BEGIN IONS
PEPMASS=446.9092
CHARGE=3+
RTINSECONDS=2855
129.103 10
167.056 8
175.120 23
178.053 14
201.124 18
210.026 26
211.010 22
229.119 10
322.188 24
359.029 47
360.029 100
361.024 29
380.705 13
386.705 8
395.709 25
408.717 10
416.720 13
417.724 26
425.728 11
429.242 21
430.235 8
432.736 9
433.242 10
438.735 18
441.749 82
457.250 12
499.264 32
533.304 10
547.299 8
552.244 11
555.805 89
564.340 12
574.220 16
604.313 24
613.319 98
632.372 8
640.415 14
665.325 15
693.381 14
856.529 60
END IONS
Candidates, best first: {"IDLDTAEHLRR": "confident, 99%"}
Molecular formula: C56H95N19O19 | Matched intensity: 40% | Bond coverage: 5 of 10 | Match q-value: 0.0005 | Protein: Phosphodiesterase (CHLRE_13g603000v5, A0A2K3D180) | Residues: 27-37 | Taxon: Chlamydomonas reinhardtii | Precursor neutral mass: 1337.706 Da
Identified fragments:
- y1 +R, 175.120
- y7++, 441.749
- y8++ +D, 499.264
- y9++ +L, 555.805
- y10++ +D, 613.319
- b2 +ID, 229.119
- y4-NH3, 564.340
- y5-NH3, 693.381
- y10-H2O++, 604.313
- a2, 201.124

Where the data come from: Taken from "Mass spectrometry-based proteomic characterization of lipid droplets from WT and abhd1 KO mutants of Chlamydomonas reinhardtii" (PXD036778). The sample material stems from Chlamydomonas reinhardtii. Lipid droplets were isolated from nitrogen-starved Chlamydomonas reinhardtii wild type and two abhd1 insertional knockout mutants. Label-free proteomics compares the LD protein composition between the mutants and wild type, with three replicates each. Experimental condition: material: isolated lipid droplets; treatment: nitrogen starvation; genotype: wild type. For digestion, trypsin was used. Recorded on Q Exactive HF.